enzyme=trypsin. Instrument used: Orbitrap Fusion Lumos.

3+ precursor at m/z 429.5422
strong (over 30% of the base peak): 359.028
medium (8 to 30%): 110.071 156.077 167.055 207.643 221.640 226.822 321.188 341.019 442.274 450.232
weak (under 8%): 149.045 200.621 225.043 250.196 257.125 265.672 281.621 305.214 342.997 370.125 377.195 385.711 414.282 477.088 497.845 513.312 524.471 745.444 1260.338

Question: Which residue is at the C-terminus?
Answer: It is histidine (H).

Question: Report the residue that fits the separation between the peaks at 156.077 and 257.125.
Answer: Peak-to-peak difference 101.048; matches threonine (T), residue mass 101.048.

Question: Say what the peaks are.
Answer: imm. H (110.071); y1 (156.077); b1++ (221.640); y2 (257.125); intact tag (305.214); b3++ (321.188); b4-NH3++ (377.195); b4++ (385.711); a1 (414.282); b1 (442.274); b5++ (450.232); b2 (513.312)

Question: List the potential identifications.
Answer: (tmtpro)-HAQEEMTH
Match confidence: 99%

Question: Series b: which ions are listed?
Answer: b1, b2, b3, b4 and b5.

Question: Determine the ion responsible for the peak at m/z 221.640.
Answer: m/z 221.640 = b1++; the first residue (H), charge 2+.

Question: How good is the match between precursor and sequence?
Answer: theoretical_mz=429.5421; error=+0.2 ppm.

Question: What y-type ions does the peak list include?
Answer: y1 and y2.